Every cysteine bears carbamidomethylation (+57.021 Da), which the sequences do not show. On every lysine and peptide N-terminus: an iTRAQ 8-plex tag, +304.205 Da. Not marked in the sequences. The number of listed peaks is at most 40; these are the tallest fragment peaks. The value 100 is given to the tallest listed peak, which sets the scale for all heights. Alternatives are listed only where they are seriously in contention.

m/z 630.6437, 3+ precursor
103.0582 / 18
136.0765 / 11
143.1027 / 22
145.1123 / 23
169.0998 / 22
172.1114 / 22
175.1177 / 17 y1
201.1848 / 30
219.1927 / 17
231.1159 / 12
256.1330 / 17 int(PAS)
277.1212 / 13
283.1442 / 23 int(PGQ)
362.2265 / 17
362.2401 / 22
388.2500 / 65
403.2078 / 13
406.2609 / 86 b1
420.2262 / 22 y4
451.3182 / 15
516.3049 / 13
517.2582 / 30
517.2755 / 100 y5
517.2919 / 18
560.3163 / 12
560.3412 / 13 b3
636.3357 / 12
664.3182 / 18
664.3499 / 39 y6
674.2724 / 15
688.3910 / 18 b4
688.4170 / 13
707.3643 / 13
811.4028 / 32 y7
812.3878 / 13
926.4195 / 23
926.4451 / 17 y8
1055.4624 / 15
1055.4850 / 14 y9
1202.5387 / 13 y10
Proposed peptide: TPGQFEDFFPASSR
Estimated confidence: firm
Mods: only the fixed ones
Elemental formula: C79[13C]7H124N21[15N]O26
Calculated monoisotopic mass: 1888.9262 Da
Error: -9.0 ppm
Matched intensity: 44%
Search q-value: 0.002
Peptide ends: one end was not made by the enzyme

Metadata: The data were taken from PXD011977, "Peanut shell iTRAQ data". Sampled organism(s): Arachis hypogaea. The sample: run type: fraction series; material: shell; extract: high-pH reversed-phase peptide fraction; itraq channels: mixed treatment conditions. Proteolytic enzyme: trypsin. Instrument used: TripleTOF 5600.